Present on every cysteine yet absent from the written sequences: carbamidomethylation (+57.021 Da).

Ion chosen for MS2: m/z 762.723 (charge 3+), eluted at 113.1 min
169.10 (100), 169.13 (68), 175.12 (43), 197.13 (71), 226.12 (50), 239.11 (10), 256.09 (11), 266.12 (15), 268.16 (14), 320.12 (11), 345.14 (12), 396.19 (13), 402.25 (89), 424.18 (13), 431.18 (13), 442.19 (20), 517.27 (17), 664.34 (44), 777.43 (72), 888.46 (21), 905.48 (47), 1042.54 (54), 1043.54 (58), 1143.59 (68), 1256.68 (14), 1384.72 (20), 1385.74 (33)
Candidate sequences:
1. VPAGTDVDFGALTHQLFDNLR	secure
PTMs: none; Formula: C102H156N28O32; Theoretical neutral mass: 2285.1440 Da; Cleavages seen: 12 of 20; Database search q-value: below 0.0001; Observed mass: 2285.147 Da
Fragment matches: 169.10 internal-PA | 169.13 a2+ | 175.12 y1+ | 197.13 b2+ | 226.12 internal-PAG | 239.11 internal-TH | 266.12 internal-HQ | 268.16 b3+ | 345.14 internal-AGTD | 402.25 y3+ | 431.18 internal-TDVD | 442.19 internal-PAGTD | 517.27 y4+ | 664.34 y5+ | 777.43 y6+ | 888.46 y7-NH3+ | 905.48 y7+ | 1042.54 y8+ | 1043.54 y8+ isotope | 1143.59 b12+ | 1256.68 y10+ | 1384.72 y12+

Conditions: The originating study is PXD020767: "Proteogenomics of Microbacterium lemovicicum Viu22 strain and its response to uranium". The sample was sourced from Microbacterium sp. LEw-1055. The sample: strain: Viu22. Peptides were produced with trypsin as the protease. The instrument used was Q Exactive HF.